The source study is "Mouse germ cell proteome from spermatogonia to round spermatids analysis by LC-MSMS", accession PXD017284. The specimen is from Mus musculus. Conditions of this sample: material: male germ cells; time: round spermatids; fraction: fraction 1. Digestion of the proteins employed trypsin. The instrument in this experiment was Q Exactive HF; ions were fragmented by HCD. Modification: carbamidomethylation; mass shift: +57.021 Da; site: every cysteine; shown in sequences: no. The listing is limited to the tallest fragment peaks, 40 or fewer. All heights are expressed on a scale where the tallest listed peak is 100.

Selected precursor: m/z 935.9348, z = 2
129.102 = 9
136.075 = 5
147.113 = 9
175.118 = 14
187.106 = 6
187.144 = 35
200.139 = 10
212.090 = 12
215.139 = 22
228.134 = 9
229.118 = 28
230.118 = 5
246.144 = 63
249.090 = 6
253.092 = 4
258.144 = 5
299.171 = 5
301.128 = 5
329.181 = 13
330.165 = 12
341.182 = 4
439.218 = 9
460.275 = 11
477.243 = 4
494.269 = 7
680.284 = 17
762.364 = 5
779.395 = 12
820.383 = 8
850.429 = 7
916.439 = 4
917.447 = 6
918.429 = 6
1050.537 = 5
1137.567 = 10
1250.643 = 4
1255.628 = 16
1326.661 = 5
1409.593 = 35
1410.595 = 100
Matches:
  TM(ox)EDQLSSLGTGSSSGVAK: 90%
Chemical formula: C74H127N21O33S | Calculated monoisotopic mass: 1869.8626 Da | Matched intensity: 34% | Backbone bonds with an ion: 7 of 18 | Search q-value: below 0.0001 | Organism: Mus musculus | Precursor neutral mass: 1869.855 Da
Annotation: y1-18 (129.102), y1 (147.113), y2-18 (200.139), int(GVA) (228.134), b2 (249.090), int(SLG) (258.144), int(QLS) (329.181), y10 (850.429), y12 (1050.537), y13 (1137.567), y14 (1250.643), b14 (1410.595)